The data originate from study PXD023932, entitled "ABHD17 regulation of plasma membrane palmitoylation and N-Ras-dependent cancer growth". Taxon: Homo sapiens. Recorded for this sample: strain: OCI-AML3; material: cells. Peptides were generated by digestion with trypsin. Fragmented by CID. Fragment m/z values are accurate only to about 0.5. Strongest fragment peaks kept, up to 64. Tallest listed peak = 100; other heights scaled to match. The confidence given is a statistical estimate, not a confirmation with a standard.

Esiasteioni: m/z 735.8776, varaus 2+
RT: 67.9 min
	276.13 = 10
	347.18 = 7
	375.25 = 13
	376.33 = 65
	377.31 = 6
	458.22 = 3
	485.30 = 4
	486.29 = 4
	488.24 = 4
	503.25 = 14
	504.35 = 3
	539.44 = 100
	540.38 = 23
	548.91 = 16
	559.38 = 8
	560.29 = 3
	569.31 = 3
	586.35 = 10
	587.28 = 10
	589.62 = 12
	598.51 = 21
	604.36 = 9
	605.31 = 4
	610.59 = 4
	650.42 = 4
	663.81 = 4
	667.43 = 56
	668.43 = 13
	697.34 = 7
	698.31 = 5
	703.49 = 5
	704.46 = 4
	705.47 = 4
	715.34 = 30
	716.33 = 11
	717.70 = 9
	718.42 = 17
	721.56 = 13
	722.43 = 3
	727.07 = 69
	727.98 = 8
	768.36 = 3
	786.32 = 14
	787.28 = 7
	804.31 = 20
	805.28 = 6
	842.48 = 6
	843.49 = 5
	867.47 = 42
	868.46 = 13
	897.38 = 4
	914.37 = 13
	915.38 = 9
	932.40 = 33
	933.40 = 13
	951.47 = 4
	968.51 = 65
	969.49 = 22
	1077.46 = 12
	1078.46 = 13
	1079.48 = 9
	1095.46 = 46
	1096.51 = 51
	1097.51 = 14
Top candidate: SGMVQTEAQYK[+229.1629]
Conf.: very strong, 99%
Modifications: a TMT 6/10/11-plex tag on K11
Calculated monoisotopic mass: 1469.7387 Da
Mass error: +1.3 ppm
Explained intensity: 84%
From protein: Tyrosine-protein phosphatase non-receptor type 6 (PTPN6, P29350)
Protein's organism: Homo sapiens
Precursor neutral mass: 1469.741 Da
Order taken from the database: S1-G2, E7-A8
Peak assignments: 276.13 b3, 347.18 a4, 375.25 b4, 376.33 y1, 377.31 y1 M+1, 486.29 b5-NH3, 503.25 b5, 504.35 b5 M+1, 539.44 y2, 540.38 y2 M+1, 548.91 y7++, 586.35 b6-H2O, 598.51 y8++, 604.36 b6, 605.31 b6 M+1, 650.42 y3-NH3, 663.81 y9++, 667.43 y3, 668.43 y3 M+1, 715.34 b7-H2O, 727.07 p-H2O++, 786.32 b8-H2O, 804.31 b8, 805.28 b8 M+1, 867.47 y5, 868.46 y5 M+1, 914.37 b9-H2O, 932.40 b9, 933.40 b9 M+1, 951.47 y6-NH3, 968.51 y6, 969.49 y6 M+1, 1077.46 b10-H2O, 1078.46 b10-NH3, 1079.48 b10-NH3 M+1, 1095.46 b10, 1096.51 y7, 1097.51 y7 M+1